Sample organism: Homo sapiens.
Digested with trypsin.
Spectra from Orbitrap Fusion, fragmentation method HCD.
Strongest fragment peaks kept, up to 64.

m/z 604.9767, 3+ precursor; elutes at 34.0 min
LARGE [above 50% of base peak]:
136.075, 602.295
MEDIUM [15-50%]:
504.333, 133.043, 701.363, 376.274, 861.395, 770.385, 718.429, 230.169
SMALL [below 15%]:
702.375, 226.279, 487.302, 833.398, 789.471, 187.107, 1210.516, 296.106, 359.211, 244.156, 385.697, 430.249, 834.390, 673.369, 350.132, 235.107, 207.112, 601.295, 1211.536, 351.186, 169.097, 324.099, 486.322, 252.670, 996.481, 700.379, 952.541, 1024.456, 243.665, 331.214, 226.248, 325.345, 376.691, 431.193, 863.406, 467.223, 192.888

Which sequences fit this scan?
(+229.16)-EAGDVC(+57.02)YADVQK(+229.16)
Match confidence: 99%
Next best: none

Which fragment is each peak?
immonium C(cam)	133.043
immonium Y	136.075
internal YA-CO	207.112
tag ion	230.169
internal YA	235.107
y(2)-NH3^2+	244.156
y(2)^2+	252.670
internal C(+57.02)Y-CO	296.106
internal C(+57.02)Y	324.099
a(1)	331.214
internal YAD	350.132
b(1)	359.211
y(1)	376.274
b(2)	430.249
y(2)-H2O	486.322
y(2)-NH3	487.302
y(2)	504.333
b(4)	602.295
a(5)	673.369
b(5)	701.363
y(4)	718.429
y(5)	789.471
a(6)	833.398
b(6)	861.395
b(7)	1024.456
b(9)	1210.516

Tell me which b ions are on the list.
b1, b2, b4, b5, b6, b7 and b9.